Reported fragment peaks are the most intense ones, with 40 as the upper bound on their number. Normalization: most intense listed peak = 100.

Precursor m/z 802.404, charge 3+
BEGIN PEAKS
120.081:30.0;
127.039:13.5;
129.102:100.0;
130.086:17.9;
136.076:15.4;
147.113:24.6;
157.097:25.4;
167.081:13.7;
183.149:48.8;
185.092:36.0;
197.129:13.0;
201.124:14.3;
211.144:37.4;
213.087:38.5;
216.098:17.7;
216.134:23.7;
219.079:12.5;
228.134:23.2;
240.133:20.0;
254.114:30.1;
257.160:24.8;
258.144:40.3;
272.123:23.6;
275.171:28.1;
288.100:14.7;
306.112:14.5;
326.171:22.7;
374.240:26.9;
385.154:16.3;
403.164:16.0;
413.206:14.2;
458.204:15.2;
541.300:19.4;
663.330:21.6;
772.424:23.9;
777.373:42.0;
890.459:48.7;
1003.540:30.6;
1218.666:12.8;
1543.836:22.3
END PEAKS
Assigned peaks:
- y1 +K, 147.113
- y2 +Q, 275.171
- y3 +V, 374.240
- y6 +SSD, 663.330
- y7 +N, 777.373
- y8 +I, 890.459
- y9 +I, 1003.540
- y11 +SK, 1218.666
- y14 +PDL, 1543.836
- y14(2+), 772.424
- b2 +LP, 211.144
- y1-H2O, 129.102
- y1-NH3, 130.086
- y2-H2O, 257.160
- y2-NH3, 258.144
- a2, 183.149
- internal PS-CO, 157.097
- internal PS-H2O, 167.081
- internal PS, 185.092
- internal LS, 201.124
- internal PD, 213.087
- internal SQ, 216.098
- internal SK, 216.134
- internal SM, 219.079
- internal IN, 228.134
- internal PSS-H2O, 254.114
- internal PSS, 272.123
- internal SSM-H2O, 288.100
- internal SSM, 306.112
- internal PDL, 326.171
- internal PSSM, 403.164
- internal PDLS, 413.206
- internal PDLSK, 541.300
Best hit: LPSSMMSQPDLSKIINSSDVQK (confidence 90%)
Share of listed intensity explained: 88%; Bonds covered: 10 of 21; Precursor neutral mass: 2404.190 Da; Peptide ends: one end was not made by the enzyme

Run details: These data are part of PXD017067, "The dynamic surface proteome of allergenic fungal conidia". Experimental condition: organism: Alternaria alternata; material: resting conidia. The protease used was trypsin. Spectra from Q Exactive.